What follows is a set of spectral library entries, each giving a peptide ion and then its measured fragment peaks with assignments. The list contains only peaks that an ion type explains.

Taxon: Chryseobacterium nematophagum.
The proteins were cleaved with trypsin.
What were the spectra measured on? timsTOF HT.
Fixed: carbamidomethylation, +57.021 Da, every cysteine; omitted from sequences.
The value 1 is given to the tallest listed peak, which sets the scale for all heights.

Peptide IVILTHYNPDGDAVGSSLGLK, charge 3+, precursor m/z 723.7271
661.388  1.000 y7
1957.008  0.729 y19
760.459  0.524 y8
1215.622  0.421 y13
954.543  0.320 b8
831.495  0.300 y9
1003.543  0.208 y11
2056.077  0.182 y20
1730.838  0.159 y17
1166.612  0.125 b10
1629.797  0.120 y16
604.369  0.116 y6
840.495  0.095 b7
317.216  0.092 y3
1409.706  0.089 b13
677.434  0.089 b6
946.522  0.088 y10
1329.667  0.081 y14
928.519  0.069 y10-H2O
385.134  0.064 int. PDGD
643.376  0.062 y7-H2O
326.245  0.060 b3
669.834  0.059 b12²⁺
1118.569  0.056 y12
1338.675  0.054 b12
649.437  0.045 a6
Confidence in the match: 0.99

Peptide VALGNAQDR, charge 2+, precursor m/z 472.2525
660.308  1.000 y6
773.390  0.754 y7
844.427  0.421 y8
943.492  0.193 p
603.279  0.127 y5
643.285  0.120 y6-NH3
489.242  0.062 y4
755.372  0.049 y7-H2O
418.204  0.045 y3
401.180  0.027 y3-NH3
302.143  0.013 y5²⁺
Confidence in the match: 0.99

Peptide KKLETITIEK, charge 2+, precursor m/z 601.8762
1202.740  1.000 p
946.548  0.238 y8
1074.644  0.212 y9
833.467  0.097 y7
814.503  0.090 b7
704.420  0.090 y6
927.591  0.066 b8
258.147  0.048 y2-H2O
796.497  0.037 b7-H2O
593.355  0.037 p-NH3²⁺
490.290  0.032 y4
1056.631  0.029 b9
815.454  0.028 y7-H2O
928.541  0.026 y8-H2O
389.240  0.022 y3
686.405  0.021 y6-H2O
Confidence in the match: 0.99

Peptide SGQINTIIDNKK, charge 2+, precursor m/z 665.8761
1330.738  1.000 p
945.540  0.802 y8
1058.624  0.396 y9
831.495  0.327 y7
617.364  0.303 y5
730.449  0.226 y6
504.279  0.213 y4
273.120  0.196 b3
1168.664  0.124 y10-H2O
389.252  0.102 y3
386.204  0.076 b4
1186.683  0.065 y10
584.836  0.064 y10-H2O²⁺
1243.705  0.063 y11
696.365  0.059 b7-H2O
601.296  0.056 b6
1041.600  0.056 y9-NH3
583.287  0.038 b6-H2O
500.247  0.035 b5
714.382  0.033 b7
358.209  0.031 a4
487.253  0.030 y4-NH3
1040.610  0.023 y9-H2O
483.221  0.022 b5-NH3
600.337  0.021 y5-NH3
329.182  0.021 int. INT
471.256  0.020 int. IDNK
372.224  0.018 y3-NH3
584.268  0.017 b6-NH3
442.267  0.016 int. INTI
827.463  0.016 b8
613.848  0.014 y11-NH3²⁺
486.267  0.014 y4-H2O
311.171  0.012 int. INT-H2O
275.209  0.012 y2
520.809  0.012 y9-H2O²⁺
358.174  0.012 int. DNK
713.422  0.011 y6-NH3
Confidence in the match: 0.99